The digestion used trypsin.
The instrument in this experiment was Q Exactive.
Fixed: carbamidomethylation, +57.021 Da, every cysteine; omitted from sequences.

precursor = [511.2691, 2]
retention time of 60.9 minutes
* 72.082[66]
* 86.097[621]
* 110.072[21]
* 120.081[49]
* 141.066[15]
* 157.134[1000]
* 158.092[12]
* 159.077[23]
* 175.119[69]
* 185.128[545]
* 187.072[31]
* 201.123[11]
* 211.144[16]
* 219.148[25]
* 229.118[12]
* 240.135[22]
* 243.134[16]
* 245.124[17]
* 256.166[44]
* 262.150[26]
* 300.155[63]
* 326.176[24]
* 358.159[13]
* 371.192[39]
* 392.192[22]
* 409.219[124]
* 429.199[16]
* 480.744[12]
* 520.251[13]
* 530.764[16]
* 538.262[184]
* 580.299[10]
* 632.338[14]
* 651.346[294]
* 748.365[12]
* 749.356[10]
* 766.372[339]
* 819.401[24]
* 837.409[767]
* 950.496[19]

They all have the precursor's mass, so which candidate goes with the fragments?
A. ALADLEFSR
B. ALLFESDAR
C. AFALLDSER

A, peptide ALADLEFSR. The b and y ions that match come to 12 for A, 4 for B and 2 for C.

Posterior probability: 0.99
Labelled peaks: 157.134 [a2], 837.409 [y7], 86.097 [imm L/I], 185.128 [b2], 766.372 [y6], 651.346 [y5], 538.262 [y4], 409.219 [y3], 175.119 [y1], 300.155 [internal-LAD], 120.081 [imm F], 256.166 [b3], 371.192 [b4], 187.072 [internal-AD], 262.150 [y2], 326.176 [y5²⁺], 819.401 [y7-H2O], 159.077 [internal-AD-CO], 392.192 [y3-NH3], 950.496 [y8], 245.124 [y2-NH3], 243.134 [internal-LE], 429.199 [internal-ADLE], 358.159 [internal-DLE], 520.251 [y4-H2O], 158.092 [y1-NH3], 748.365 [y6-H2O], 229.118 [internal-DL], 201.123 [internal-DL-CO]